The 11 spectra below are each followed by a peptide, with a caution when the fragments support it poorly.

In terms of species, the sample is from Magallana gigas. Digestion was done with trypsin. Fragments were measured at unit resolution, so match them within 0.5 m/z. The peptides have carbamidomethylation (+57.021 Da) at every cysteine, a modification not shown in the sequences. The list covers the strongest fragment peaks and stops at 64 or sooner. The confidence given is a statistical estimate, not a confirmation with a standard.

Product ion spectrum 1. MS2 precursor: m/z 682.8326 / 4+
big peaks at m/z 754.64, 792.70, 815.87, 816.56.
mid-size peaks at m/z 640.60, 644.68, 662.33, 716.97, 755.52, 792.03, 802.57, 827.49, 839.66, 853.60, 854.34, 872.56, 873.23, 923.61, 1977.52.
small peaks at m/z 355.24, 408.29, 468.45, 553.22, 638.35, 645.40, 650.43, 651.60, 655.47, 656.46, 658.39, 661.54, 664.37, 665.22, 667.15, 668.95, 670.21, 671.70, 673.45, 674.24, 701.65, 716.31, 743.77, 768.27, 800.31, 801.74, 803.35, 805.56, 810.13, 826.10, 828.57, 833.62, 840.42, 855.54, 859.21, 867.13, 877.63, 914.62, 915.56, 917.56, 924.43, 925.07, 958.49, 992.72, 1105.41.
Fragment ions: -
First choice: unidentified

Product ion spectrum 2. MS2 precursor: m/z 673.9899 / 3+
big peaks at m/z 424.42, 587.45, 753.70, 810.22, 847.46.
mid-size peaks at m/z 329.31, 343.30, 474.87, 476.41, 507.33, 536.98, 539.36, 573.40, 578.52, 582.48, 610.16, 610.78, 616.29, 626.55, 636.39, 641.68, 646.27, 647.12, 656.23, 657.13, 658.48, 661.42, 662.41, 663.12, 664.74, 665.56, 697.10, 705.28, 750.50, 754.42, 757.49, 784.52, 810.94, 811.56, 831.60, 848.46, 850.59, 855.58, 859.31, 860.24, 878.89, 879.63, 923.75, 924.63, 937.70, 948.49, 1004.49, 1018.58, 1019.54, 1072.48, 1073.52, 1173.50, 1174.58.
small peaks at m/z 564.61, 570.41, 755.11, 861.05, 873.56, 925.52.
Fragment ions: y5 = 507.33 | y6 = 636.39 | y7 = 750.50 | y8 = 847.46 | y8++ = 424.42 | y9 = 948.49 | y9++ = 474.87 | y12++ = 658.48 | b6 = 705.28 | b9 = 1072.48 | b9++ = 536.98 | b10 = 1173.50 | b10++ = 587.45 | b13++ = 757.49 | b15++ = 859.31 | b17++ = 923.75 | b10-H2O++ = 578.52 | y8 13C = 848.46 | b9 13C = 1073.52 | b10 13C = 1174.58
First choice: KQATFEYGFTPNEGFAGR (very likely, 90%)

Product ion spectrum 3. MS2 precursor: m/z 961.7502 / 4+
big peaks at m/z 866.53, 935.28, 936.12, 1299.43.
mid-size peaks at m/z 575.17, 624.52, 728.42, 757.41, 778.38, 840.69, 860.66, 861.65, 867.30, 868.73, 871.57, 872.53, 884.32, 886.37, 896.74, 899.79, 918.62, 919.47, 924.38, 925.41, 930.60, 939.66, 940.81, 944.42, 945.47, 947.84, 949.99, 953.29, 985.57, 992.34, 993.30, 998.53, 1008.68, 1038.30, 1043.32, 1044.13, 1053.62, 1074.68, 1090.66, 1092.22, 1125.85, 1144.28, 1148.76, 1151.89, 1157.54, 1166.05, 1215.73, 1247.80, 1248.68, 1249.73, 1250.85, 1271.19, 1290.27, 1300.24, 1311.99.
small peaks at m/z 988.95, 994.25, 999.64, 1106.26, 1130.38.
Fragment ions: b7 = 778.38 | b10 = 1148.76 | b17++ = 918.62 | b20++ = 1090.66
First choice: HLPGPYIIPCTQGQSSVKESISYVLKDETIELNK (toss-up, 60%); or KGSITSVQAIYVPADDLTDPAPATTFAHLDATTVLSR as its M+1 isotope (long shot, 15%); or none of these (long shot, 25%)
More than one sequence is compatible with the scan.

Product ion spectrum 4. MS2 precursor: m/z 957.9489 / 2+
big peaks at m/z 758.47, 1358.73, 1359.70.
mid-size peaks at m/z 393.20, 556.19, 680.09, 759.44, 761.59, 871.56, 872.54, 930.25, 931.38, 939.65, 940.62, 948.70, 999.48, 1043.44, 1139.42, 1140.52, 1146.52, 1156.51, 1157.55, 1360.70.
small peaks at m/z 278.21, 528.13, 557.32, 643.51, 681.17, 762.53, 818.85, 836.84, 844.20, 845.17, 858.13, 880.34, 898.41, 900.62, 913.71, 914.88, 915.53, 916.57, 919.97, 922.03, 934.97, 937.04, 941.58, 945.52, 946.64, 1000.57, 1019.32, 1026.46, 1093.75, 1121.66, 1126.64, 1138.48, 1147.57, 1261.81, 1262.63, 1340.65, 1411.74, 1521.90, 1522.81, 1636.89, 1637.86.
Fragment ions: -
First choice: no reliable match

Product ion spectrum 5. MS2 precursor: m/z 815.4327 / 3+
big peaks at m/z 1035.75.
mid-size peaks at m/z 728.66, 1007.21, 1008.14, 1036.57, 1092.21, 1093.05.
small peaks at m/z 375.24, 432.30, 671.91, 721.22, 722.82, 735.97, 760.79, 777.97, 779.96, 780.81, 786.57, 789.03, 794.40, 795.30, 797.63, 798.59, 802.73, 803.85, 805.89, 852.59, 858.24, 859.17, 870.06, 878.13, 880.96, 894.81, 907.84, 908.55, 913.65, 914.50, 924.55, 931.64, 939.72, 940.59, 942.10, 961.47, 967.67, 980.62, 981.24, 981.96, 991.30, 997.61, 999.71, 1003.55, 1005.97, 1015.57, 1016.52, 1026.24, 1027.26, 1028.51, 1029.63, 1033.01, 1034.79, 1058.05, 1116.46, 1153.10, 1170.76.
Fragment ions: -
First choice: unidentified

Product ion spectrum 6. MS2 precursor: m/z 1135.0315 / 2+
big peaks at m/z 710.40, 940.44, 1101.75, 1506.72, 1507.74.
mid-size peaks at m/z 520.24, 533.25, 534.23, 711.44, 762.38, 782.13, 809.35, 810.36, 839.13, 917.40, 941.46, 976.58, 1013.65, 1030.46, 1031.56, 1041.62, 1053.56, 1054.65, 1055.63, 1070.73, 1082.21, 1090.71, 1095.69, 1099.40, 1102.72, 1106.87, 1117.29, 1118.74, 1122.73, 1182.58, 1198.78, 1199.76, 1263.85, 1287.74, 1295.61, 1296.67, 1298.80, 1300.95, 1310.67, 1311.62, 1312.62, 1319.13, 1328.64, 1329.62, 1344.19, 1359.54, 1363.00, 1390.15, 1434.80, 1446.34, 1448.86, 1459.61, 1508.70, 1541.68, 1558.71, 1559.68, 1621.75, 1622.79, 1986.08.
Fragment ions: -
First choice: unassigned

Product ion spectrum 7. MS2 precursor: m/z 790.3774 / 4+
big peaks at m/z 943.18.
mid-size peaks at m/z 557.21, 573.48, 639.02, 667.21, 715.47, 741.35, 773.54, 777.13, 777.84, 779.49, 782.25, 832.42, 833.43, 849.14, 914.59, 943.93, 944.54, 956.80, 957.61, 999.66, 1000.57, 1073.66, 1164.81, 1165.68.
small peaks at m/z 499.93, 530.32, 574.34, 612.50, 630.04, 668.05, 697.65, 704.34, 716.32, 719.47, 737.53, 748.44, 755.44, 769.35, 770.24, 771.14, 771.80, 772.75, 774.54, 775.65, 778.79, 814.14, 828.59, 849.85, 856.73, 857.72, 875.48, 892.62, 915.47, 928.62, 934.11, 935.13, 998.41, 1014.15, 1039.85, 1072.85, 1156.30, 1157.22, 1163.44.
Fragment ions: -
First choice: none found

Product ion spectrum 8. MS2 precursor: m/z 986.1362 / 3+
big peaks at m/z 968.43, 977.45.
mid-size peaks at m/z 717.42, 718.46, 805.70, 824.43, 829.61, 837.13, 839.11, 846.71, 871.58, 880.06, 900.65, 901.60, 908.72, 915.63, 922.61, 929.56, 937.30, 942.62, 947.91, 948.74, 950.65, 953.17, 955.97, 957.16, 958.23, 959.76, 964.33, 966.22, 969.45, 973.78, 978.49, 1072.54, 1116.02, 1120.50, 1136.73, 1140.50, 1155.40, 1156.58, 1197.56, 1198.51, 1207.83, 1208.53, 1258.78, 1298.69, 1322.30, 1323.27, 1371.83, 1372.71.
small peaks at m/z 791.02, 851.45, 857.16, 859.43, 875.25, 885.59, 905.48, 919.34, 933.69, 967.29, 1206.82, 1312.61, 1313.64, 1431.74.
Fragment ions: y6 = 717.42 | y8 = 977.45 | y9 = 1140.50 | y10 = 1197.56 | y11 = 1298.69 | y14++ = 837.13 | y22++ = 1322.30 | y23++ = 1371.83 | b10 = 1155.40 | b14++ = 829.61 | b15++ = 880.06 | y6 13C = 718.46 | y8 13C = 978.49 | b10 13C = 1156.58 | y10 13C = 1198.51
First choice: NVVQEDDLEIKCDVTGYPYPSVTWK as its M+1 isotope (very likely, 90%)

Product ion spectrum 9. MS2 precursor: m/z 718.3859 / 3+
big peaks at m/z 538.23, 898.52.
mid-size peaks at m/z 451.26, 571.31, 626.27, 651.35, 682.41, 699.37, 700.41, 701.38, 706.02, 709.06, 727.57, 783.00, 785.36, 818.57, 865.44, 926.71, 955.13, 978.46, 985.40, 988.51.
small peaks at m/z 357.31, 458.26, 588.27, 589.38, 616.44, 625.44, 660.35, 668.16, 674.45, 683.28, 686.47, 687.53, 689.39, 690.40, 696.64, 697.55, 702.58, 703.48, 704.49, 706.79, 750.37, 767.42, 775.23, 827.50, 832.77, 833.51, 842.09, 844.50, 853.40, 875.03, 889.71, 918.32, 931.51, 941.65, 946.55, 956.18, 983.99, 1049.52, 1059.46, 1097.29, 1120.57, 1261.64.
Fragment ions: y8 = 931.51 | y15++ = 842.09 | b3 = 357.31 | b17++ = 955.13 | y7-NH3 = 785.36
First choice: LKDNVNKPIVTEDKAEDPK (toss-up, 40%); or none of these (toss-up, 60%)

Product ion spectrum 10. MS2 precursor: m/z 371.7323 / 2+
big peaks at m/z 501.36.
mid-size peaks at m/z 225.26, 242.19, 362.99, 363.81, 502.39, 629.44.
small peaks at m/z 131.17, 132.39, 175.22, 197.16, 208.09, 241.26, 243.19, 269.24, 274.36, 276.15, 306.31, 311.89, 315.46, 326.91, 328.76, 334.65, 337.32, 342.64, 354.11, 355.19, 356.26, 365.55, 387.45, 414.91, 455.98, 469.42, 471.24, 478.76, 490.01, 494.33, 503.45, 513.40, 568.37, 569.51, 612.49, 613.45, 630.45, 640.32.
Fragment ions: y1 = 175.22 | y2 = 274.36 | y4 = 501.36 | y6 = 629.44 | b3 = 242.19 | b4 = 355.19 | b5 = 469.42 | y6-NH3 = 612.49 | b3-NH3 = 225.26 | parent-H2O++ = 362.99 | y4 13C = 502.39 | y6 13C = 630.45
First choice: IGAINVR (toss-up, 60%); or none of these (toss-up, 40%)

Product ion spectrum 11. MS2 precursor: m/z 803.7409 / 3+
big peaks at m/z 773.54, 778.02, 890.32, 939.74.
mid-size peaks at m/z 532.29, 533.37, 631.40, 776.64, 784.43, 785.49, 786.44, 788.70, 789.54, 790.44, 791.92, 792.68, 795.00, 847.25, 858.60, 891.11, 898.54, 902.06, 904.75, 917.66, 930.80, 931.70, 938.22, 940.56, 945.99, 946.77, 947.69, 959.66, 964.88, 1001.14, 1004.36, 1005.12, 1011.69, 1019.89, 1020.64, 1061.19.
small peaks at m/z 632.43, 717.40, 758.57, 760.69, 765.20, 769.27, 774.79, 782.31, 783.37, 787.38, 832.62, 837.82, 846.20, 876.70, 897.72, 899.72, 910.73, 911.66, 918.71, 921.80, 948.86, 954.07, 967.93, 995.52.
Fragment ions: -
First choice: no reliable match